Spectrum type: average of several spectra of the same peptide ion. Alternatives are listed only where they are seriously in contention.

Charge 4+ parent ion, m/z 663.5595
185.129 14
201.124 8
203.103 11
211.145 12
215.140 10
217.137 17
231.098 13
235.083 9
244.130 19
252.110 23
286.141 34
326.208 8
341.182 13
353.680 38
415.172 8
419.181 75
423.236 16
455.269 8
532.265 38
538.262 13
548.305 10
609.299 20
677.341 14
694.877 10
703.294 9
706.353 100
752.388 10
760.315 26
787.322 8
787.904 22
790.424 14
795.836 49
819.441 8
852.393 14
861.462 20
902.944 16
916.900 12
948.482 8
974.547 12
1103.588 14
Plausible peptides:
#1 NHYEYEVGHFENALEIPADTFR (confident)
Intensity explained: 52%
Cleavages seen: 11 of 21
Order not shown by the fragments: N1-H2, E4-E11, T20-R22
Peaks accounted for:
423.236 y3
538.262 y4
609.299 y5
706.353 y6
353.680 y6^2
819.441 y7
948.482 y8
252.110 b2
415.172 b3
703.294 b11^2
760.315 b12^2
795.836 b13^2
916.900 b15^2
235.083 b2-17
787.322 b13-17^2
185.129 int. AL
211.145 int. IP
286.141 int. EVG

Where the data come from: Organism(s): Escherichia coli. Method used for fragmentation: HCD.